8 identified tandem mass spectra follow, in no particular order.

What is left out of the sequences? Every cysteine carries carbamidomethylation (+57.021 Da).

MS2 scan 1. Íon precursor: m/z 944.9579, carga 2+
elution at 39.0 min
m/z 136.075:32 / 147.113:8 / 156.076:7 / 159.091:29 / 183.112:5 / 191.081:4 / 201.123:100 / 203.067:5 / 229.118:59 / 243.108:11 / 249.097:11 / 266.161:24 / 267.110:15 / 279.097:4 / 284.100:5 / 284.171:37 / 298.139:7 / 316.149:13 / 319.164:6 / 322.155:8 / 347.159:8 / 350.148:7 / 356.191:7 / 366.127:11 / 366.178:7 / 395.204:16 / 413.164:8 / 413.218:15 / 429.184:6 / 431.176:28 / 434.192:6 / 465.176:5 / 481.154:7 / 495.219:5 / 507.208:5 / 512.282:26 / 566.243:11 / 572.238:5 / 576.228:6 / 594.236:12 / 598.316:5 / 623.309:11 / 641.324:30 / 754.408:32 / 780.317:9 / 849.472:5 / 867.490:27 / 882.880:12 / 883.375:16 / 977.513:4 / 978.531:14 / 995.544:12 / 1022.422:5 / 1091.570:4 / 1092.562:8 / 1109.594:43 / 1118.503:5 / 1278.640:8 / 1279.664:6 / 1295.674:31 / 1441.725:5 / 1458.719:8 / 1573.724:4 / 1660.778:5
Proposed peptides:
- DLSDYWNQLLEVEHK, secure, 99%
Backbone bonds with an ion: 13 of 14; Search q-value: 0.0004; Protein's organism: Plasmodium falciparum
Peak labels: 136.075 is immonium Y, 147.113 is y1, 159.091 is immonium W, 201.123 is a2, 203.067 is SD internal, 229.118 is b2, 243.108 is NQ internal, 249.097 is EH-H2O internal, 266.161 is y2-H2O, 267.110 is EH internal, 279.097 is DY internal, 284.171 is y2, 298.139 is b3-H2O, 316.149 is b3, 322.155 is YW-CO internal, 350.148 is YW internal, 356.191 is NQL internal, 366.127 is SDY internal, 366.178 is VEH internal, 395.204 is y3-H2O, 413.164 is b4-H2O, 413.218 is y3, 429.184 is WNQ internal, 431.176 is b4, 465.176 is DYW internal, 495.219 is EVEH internal, 512.282 is y4, 566.243 is a5, 576.228 is b5-H2O, 594.236 is b5, 623.309 is y5-H2O, 641.324 is y5, 754.408 is y6, 780.317 is b6, 849.472 is y7-H2O, 867.490 is y7, 978.531 is y8-NH3, 995.544 is y8, 1022.422 is b8, 1091.570 is y9-H2O, 1092.562 is y9-NH3, 1109.594 is y9, 1278.640 is y10-NH3, 1295.674 is y10, 1441.725 is y11-NH3, 1458.719 is y11, 1660.778 is y13

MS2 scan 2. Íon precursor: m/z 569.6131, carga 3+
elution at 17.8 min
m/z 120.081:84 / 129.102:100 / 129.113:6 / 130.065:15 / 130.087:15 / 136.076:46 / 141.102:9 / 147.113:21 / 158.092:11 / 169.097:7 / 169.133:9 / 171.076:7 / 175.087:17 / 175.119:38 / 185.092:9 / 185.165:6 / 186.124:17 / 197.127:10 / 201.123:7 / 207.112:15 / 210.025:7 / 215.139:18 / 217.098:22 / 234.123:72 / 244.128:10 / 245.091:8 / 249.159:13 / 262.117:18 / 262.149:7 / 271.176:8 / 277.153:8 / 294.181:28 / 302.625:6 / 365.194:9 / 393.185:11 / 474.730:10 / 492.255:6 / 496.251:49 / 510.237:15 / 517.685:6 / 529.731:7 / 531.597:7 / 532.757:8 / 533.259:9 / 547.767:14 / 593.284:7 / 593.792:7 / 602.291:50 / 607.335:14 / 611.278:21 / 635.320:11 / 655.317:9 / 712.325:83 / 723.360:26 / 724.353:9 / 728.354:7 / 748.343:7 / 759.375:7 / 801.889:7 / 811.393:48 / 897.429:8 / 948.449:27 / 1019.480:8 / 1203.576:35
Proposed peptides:
- NFGGKPSAHVTDSFSR, secure, 99%
Backbone bonds with an ion: 11 of 15; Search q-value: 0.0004; Protein's organism: Plasmodium falciparum
Peak labels: 120.081 is immonium F, 129.113 is immonium R, 158.092 is y1-NH3, 175.119 is y1, 185.092 is PS internal, 186.124 is GK internal, 201.123 is VT internal, 234.123 is a2, 245.091 is b2-NH3, 262.117 is b2, 262.149 is y2, 393.185 is PSAH internal, 474.730 is y8++, 492.255 is PSAHV internal, 496.251 is y4, 531.597 is y15+++, 593.284 is y11-H2O++, 602.291 is y11++, 611.278 is y5, 712.325 is y6, 723.360 is y14++, 759.375 is b8, 811.393 is y7, 948.449 is y8, 1019.480 is y9, 1203.576 is y11

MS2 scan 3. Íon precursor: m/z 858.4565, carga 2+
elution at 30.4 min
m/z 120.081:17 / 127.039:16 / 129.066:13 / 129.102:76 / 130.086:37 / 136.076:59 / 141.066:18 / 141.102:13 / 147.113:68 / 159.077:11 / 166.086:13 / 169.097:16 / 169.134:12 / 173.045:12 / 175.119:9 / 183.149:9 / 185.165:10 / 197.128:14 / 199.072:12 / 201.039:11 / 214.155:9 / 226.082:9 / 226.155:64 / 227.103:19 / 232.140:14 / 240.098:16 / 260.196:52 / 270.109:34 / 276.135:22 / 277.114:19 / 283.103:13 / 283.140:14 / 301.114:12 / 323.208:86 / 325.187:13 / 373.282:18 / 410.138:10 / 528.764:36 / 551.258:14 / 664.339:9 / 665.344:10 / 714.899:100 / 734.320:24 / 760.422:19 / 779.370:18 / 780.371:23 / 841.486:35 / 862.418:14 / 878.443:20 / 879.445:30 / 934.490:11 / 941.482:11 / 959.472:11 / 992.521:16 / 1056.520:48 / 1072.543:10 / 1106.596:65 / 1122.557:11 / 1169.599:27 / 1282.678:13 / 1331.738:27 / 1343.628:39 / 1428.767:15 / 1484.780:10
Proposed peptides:
- ASEPPKPLNYMDILK, secure, 99%
Backbone bonds with an ion: 8 of 14; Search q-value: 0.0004; Protein's organism: Plasmodium falciparum
Peak labels: 129.102 is y1-H2O, 130.086 is y1-NH3, 136.076 is immonium Y, 141.066 is b2-H2O, 147.113 is y1, 159.077 is b2, 226.155 is PK internal, 227.103 is EP internal, 260.196 is y2, 270.109 is b3-H2O, 323.208 is PPK internal, 325.187 is PLN internal, 373.282 is y3, 410.138 is YMD internal, 714.899 is y12++, 734.320 is PLNYMD internal, 878.443 is y7-H2O, 934.490 is b9, 992.521 is y8-NH3, 1106.596 is y9, 1331.738 is y11, 1343.628 is b12

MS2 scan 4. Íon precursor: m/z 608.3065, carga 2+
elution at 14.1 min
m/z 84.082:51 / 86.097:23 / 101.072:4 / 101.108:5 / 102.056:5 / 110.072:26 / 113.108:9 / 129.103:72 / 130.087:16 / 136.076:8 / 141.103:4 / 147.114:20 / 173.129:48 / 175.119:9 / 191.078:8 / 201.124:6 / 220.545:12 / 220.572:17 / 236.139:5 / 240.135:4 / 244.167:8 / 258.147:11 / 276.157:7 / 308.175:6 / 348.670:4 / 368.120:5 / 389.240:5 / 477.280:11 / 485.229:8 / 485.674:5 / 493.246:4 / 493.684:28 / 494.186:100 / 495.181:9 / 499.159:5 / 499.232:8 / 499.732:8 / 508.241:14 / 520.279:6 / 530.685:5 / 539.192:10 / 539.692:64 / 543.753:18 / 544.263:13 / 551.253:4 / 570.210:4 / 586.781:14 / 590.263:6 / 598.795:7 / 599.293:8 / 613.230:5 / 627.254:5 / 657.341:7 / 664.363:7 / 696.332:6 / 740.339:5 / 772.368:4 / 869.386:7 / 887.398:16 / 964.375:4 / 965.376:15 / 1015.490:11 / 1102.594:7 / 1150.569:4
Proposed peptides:
- SLKDDHMLEK, secure, 99%
Backbone bonds with an ion: 8 of 9; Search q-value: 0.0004; Protein's organism: Plasmodium falciparum
Peak labels: 84.082 is immonium K-NH3, 86.097 is immonium L/I, 101.108 is immonium K, 102.056 is immonium E, 110.072 is immonium H, 129.103 is y1-H2O, 130.087 is y1-NH3, 147.114 is y1, 173.129 is a2, 201.124 is b2, 258.147 is y2-H2O, 276.157 is y2, 348.670 is b6++, 368.120 is DDH internal, 389.240 is y3, 499.159 is DDHM internal, 499.732 is y8-NH3++, 520.279 is y4, 657.341 is y5, 696.332 is b6, 772.368 is y6, 869.386 is y7-H2O, 887.398 is y7, 1015.490 is y8

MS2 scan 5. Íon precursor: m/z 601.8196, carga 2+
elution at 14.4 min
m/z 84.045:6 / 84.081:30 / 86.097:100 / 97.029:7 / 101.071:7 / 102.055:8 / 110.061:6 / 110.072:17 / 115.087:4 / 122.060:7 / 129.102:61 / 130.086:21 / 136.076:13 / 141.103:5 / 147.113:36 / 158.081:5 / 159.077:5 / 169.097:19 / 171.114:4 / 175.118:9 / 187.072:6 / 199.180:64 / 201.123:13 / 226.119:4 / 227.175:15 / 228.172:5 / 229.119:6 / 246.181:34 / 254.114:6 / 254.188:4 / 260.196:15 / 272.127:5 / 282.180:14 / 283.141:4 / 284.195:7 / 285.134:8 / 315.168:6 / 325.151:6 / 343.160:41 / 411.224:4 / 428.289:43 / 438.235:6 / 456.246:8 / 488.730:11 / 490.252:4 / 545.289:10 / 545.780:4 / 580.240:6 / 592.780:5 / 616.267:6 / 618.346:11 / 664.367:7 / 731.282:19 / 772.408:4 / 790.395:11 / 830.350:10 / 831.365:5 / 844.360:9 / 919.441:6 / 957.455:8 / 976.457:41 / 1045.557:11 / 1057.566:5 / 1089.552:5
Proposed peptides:
- LLGEGDKEDVK, secure, 99%
Backbone bonds with an ion: 8 of 10; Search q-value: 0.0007; Protein's organism: Plasmodium falciparum
Peak labels: 84.045 is immonium E-H2O, 84.081 is immonium K-NH3, 86.097 is immonium L/I, 102.055 is immonium E, 129.102 is y1-H2O, 130.086 is y1-NH3, 147.113 is y1, 159.077 is GE-CO internal, 171.114 is LG internal, 187.072 is GE internal, 199.180 is a2, 227.175 is b2, 228.172 is y2-H2O, 246.181 is y2, 284.195 is b3, 488.730 is y9++, 490.252 is y4, 618.346 is y5, 790.395 is y7, 919.441 is y8, 957.455 is b9, 976.457 is y9, 1089.552 is y10

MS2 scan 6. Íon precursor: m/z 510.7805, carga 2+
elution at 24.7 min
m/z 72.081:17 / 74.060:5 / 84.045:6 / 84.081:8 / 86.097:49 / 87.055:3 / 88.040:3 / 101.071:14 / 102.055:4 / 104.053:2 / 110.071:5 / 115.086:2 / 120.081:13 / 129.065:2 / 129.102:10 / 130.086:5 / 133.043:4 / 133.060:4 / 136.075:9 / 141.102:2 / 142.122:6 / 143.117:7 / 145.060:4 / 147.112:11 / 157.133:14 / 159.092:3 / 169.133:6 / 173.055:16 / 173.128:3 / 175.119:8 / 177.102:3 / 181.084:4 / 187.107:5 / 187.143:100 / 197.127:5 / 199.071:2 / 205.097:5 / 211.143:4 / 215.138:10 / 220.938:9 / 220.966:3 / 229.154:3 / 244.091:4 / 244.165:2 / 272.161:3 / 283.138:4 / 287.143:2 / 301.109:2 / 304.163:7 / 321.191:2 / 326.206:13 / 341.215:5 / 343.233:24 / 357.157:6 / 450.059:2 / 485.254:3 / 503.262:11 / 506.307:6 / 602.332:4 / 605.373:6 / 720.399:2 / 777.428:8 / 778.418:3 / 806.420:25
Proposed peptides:
- TIGFVCPVK, secure, 99%
Backbone bonds with an ion: 6 of 8; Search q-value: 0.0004; Protein's organism: Plasmodium falciparum
Peak labels: 72.081 is immonium V, 74.060 is a1, 84.081 is immonium K-NH3, 86.097 is immonium L/I, 120.081 is immonium F, 129.102 is y1-H2O, 130.086 is y1-NH3, 133.043 is immonium C(cam), 147.112 is y1, 177.102 is GF-CO internal, 187.143 is a2, 197.127 is b2-H2O, 205.097 is GF internal, 215.138 is b2, 229.154 is y2-NH3, 244.165 is a3, 272.161 is b3, 304.163 is GFV internal, 326.206 is y3-NH3, 343.233 is y3, 357.157 is VCP internal, 485.254 is y4-H2O, 503.262 is y4, 602.332 is y5, 806.420 is y7

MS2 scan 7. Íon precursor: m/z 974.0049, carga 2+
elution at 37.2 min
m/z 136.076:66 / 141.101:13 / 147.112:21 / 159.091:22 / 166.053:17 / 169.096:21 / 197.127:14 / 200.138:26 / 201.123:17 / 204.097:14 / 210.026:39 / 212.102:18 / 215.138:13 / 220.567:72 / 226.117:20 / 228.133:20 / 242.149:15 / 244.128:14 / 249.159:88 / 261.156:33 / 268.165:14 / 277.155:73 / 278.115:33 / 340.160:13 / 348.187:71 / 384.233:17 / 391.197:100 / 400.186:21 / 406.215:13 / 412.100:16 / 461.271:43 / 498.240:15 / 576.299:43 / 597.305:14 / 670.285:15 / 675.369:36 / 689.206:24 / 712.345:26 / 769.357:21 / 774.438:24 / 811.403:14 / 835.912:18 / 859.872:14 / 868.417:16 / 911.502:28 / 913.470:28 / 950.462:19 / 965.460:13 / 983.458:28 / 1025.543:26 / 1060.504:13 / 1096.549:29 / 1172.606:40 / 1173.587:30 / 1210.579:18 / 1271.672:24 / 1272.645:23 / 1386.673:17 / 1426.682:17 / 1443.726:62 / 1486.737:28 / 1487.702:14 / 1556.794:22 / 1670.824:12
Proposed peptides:
- LYNLGDVFNHVVDISNK, secure, 99%
Backbone bonds with an ion: 14 of 16; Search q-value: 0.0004; Protein's organism: Plasmodium falciparum
Peak labels: 136.076 is immonium Y, 147.112 is y1, 200.138 is NL-CO internal, 201.123 is IS internal, 228.133 is NL internal, 244.128 is y2-NH3, 249.159 is a2, 261.156 is y2, 277.155 is b2, 278.115 is YN internal, 348.187 is y3, 391.197 is b3, 400.186 is NLGD internal, 461.271 is y4, 576.299 is y5, 675.369 is y6, 774.438 is y7, 911.502 is y8, 1025.543 is y9, 1172.606 is y10, 1173.587 is b10, 1271.672 is y11, 1272.645 is b11, 1426.682 is y13-NH3, 1443.726 is y13, 1486.737 is b13, 1556.794 is y14, 1670.824 is y15

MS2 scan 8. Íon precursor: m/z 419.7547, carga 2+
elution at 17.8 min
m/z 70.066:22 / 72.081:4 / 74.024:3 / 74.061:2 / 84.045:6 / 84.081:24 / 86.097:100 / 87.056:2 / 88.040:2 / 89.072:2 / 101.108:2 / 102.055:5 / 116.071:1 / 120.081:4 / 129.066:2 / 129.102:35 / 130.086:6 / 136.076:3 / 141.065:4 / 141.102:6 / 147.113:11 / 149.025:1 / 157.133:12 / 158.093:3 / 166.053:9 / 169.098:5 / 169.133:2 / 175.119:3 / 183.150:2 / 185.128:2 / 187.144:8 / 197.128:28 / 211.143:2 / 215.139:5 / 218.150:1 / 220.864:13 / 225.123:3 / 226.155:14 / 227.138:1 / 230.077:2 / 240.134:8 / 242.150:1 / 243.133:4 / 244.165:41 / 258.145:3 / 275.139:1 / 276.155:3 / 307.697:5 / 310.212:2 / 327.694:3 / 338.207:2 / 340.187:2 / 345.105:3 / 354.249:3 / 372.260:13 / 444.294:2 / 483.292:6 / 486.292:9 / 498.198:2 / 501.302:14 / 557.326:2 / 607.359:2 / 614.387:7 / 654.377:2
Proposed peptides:
- (pyro)-QLLEKPK, secure, 98%
Backbone bonds with an ion: 5 of 6; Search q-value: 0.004; Protein's organism: Plasmodium falciparum
Peak labels: 70.066 is immonium P, 84.045 is a1, 84.081 is immonium K-NH3, 86.097 is immonium L/I, 101.108 is immonium K, 102.055 is immonium E, 129.102 is y1-H2O, 130.086 is y1-NH3, 147.113 is y1, 197.128 is a2, 215.139 is LE-CO internal, 225.123 is b2, 226.155 is y2-H2O, 227.138 is y2-NH3, 240.134 is EK-H2O internal, 242.150 is y4-H2O++, 243.133 is LE internal, 244.165 is y2, 258.145 is EK internal, 307.697 is y5++, 310.212 is a3, 338.207 is b3, 354.249 is y3-H2O, 372.260 is y3, 483.292 is y4-H2O, 501.302 is y4, 614.387 is y5

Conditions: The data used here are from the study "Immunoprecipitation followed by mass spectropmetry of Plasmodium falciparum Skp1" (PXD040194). Taxonomy: Plasmodium falciparum 3D7. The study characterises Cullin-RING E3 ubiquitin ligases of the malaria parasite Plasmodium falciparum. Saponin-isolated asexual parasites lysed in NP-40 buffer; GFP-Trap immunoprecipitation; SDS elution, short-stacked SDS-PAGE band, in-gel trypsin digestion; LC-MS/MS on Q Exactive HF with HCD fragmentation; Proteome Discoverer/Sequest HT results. The protease here was trypsin. Spectra from Q Exactive HF, fragmentation method HCD.